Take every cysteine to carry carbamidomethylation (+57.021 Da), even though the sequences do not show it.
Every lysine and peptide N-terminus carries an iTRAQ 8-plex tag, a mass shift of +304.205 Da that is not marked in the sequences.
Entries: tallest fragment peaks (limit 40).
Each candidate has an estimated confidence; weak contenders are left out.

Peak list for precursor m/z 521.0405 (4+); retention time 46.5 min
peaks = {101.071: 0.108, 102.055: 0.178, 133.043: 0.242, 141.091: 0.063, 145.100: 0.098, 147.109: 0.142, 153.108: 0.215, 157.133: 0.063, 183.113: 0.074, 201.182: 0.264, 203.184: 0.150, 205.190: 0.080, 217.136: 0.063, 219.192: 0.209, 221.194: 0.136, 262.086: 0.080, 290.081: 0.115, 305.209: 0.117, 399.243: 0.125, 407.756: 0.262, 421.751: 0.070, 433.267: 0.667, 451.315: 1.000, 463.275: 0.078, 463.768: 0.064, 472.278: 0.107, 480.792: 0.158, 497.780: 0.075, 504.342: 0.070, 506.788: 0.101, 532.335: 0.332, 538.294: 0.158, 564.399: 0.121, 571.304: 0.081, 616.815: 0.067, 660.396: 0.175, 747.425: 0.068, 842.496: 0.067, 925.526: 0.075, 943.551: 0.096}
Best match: unidentified
Measured neutral mass: 2080.133 Da

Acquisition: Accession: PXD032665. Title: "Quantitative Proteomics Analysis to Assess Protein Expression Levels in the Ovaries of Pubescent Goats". Sampled organism(s): Capra hircus. Experimental condition: strain: Anhui white goat; material: ovary; itraq mix: prepubertal and pubertal ovaries. Protease: trypsin. The peptides were measured on Q Exactive HF.